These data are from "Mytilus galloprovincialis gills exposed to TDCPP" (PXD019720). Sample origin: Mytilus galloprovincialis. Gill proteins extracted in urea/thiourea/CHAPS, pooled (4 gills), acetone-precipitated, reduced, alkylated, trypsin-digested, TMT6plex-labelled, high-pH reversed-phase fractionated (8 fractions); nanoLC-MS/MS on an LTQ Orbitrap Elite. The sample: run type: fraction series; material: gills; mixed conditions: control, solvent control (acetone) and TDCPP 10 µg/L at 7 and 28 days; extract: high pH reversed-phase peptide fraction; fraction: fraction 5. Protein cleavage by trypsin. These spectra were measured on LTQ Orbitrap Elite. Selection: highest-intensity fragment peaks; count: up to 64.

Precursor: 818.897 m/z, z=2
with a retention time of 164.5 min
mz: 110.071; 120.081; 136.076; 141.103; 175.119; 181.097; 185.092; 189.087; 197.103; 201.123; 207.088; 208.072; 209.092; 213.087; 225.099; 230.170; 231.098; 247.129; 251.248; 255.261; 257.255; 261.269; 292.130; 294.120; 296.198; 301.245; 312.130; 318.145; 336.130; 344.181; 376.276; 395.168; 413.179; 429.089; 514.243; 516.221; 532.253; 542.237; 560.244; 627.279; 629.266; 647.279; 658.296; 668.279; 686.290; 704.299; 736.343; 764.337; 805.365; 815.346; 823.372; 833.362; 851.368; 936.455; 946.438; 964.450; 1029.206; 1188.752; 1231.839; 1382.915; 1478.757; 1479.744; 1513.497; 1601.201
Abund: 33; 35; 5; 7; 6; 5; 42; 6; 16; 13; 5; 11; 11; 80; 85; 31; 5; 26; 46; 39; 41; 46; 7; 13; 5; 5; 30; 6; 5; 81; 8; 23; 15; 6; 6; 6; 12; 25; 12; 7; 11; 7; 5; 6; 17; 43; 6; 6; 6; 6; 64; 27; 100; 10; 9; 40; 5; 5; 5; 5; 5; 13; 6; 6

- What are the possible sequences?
  SHSTFSGFLISEPDI
Match confidence: high

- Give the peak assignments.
  imm. H: 110.071
imm. F: 120.081
internal-PD-CO: 185.092
internal-ST: 189.087
a2: 197.103
internal-IS: 201.123
b2-H2O: 207.088
internal-PD: 213.087
b2: 225.099
y2: 247.129
internal-FSG: 292.130
b3-H2O: 294.120
b3: 312.130
y3: 344.181
b4-H2O: 395.168
b4: 413.179
a5: 532.253
b5-H2O: 542.237
b5: 560.244
b6-H2O: 629.266
b6: 647.279
b7-H2O: 686.290
b7: 704.299
a8: 823.372
b8-H2O: 833.362
b8: 851.368
a9: 936.455
b9-H2O: 946.438
b9: 964.450

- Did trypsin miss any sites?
  None.

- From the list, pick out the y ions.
  y2 and y3.

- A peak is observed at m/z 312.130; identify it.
  m/z 312.130 represents b3, namely the first 3 residues (SHS), charge 1+.

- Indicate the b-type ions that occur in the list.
  b2, b3, b4, b5, b6, b7, b8 and b9.